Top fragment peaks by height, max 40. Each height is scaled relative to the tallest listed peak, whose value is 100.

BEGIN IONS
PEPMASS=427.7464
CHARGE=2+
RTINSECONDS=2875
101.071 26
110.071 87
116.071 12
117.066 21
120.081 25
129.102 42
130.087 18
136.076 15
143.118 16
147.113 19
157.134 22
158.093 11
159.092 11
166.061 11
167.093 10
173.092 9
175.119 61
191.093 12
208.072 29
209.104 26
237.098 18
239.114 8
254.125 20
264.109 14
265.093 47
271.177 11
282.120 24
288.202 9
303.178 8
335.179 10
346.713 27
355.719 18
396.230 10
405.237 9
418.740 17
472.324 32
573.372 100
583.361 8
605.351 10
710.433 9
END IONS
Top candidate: [Carbamidomethyl]-SHTALLR (very likely)
PTMs: carbamidomethylation on the N-terminus; Precursor error: +1.5 ppm; Backbone bonds with an ion: 5 of 6; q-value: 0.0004; From protein: Lysosome-associated membrane glycoprotein 2 (LAMP2, P13473); Location: 267-273; Order not shown by the fragments: A4-L5
Fragment matches: 110.07: imm H; 117.07: a1; 158.09: y1-NH3; 173.09: int(TA); 175.12: y1; 239.11: int(HT); 254.13: a2; 264.11: b2-H2O; 271.18: y2-NH3; 282.12: b2; 288.20: y2; 346.71: y6-H2O^2+; 355.72: y6^2+; 418.74: parent-H2O^2+; 472.32: y4; 573.37: y5; 710.43: y6

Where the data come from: The sample analysed here came from Homo sapiens. Conditions of this sample: material: skin stratum corneum (tape strip); clinical group: actinic keratosis lesion. The protease here was trypsin. Spectra were recorded on Q Exactive using HCD fragmentation.